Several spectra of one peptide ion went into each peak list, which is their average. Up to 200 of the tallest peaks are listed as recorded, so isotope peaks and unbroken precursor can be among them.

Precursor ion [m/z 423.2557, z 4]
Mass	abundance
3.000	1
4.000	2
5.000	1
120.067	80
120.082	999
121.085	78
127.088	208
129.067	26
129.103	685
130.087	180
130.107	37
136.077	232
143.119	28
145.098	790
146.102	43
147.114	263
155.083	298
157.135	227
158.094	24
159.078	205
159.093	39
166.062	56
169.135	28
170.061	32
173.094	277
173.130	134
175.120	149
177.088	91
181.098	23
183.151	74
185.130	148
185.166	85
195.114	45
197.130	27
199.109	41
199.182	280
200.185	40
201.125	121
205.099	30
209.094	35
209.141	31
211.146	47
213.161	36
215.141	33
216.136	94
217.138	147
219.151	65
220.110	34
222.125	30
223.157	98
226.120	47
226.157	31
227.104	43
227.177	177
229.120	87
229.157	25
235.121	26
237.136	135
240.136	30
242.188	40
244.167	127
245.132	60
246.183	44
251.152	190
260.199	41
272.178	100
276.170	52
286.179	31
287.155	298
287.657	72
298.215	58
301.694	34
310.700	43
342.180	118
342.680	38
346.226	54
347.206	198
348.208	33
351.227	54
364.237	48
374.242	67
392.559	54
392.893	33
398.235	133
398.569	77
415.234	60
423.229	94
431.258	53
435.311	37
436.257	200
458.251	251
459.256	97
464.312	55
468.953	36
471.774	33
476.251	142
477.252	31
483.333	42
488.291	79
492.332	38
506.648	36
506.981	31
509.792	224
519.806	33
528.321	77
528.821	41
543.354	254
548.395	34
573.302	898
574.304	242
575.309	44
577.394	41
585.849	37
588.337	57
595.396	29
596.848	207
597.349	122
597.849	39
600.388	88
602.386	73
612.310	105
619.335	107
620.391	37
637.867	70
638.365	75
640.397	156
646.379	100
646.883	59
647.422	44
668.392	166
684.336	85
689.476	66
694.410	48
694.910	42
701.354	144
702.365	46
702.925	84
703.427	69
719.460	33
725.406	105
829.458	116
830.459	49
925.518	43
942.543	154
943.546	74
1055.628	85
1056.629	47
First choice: TALLVHLLKQPEATR (confidence 0.99)
PTMs: none
Formula: C76H132N22O21
Theoretical neutral mass: 1688.9937 Da
Share of listed intensity explained: 40%
Order not fixed by the main ion series: T1-A2, K9-Q10
Assigned peaks:
ion	m/z
a2	145.10
a2 isotope	146.10
b2-H2O	155.08
y1-NH3	158.09
b2	173.09
y1	175.12
y2	276.17
b3	286.18
y5++	287.16
y5++ isotope	287.66
int. ALL	298.22
y6-H2O++	342.18
y6-H2O++ isotope	342.68
y3	347.21
y3 isotope	348.21
int. HLL	364.24
y10+++	398.24
y10+++ isotope	398.57
y7++	415.23
y11+++	431.26
y12+++	468.95
y8++	471.77
y4	476.25
y4 isotope	477.25
int. LLKQ	483.33
int. HLLK	492.33
y13+++	506.65
y13+++ isotope	506.98
y9-NH3++	519.81
y9++	528.32
y9++ isotope	528.82
y5	573.30
y5 isotope	574.30
y5 2nd isotope	575.31
y10-NH3++	588.34
y10++	596.85
y10++ isotope	597.35
y10++ 2nd isotope	597.85
y11-NH3++	637.87
y11-NH3++ isotope	638.37
y11++	646.38
y11++ isotope	646.88
y6-NH3	684.34
y12-NH3++	694.41
y12-NH3++ isotope	694.91
y12++	702.93
y12++ isotope	703.43
y7	829.46
y7 isotope	830.46
y8-NH3	925.52
y8	942.54
y8 isotope	943.55
y9	1055.63
y9 isotope	1056.63

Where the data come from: Sample from Escherichia coli. Fragmentation technique: HCD.